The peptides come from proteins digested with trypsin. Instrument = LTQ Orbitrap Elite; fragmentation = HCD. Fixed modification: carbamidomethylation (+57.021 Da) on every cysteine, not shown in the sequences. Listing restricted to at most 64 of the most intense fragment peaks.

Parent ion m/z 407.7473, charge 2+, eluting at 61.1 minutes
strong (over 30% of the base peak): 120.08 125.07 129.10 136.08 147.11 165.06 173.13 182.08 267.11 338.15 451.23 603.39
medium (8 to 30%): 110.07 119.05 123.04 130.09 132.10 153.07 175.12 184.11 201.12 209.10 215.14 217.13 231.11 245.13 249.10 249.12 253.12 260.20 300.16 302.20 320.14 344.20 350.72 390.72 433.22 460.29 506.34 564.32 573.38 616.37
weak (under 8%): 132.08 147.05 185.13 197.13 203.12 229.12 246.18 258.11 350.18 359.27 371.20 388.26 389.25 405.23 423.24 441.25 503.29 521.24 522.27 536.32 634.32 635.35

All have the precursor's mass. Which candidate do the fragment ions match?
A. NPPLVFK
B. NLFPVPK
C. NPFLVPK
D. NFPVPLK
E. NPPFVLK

The answer is E. Matched b and y ions: 5 for A, 2 for B, 4 for C, 3 for D and 7 for E.

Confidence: firm
Assigned peaks:
147.11 → y1
603.39 → y5
120.08 → Imm-F
129.10 → y1-H2O
130.09 → y1-NH3
260.20 → y2
184.11 → a2
302.20 → y5^2
506.34 → y4
350.72 → y6^2
359.27 → y3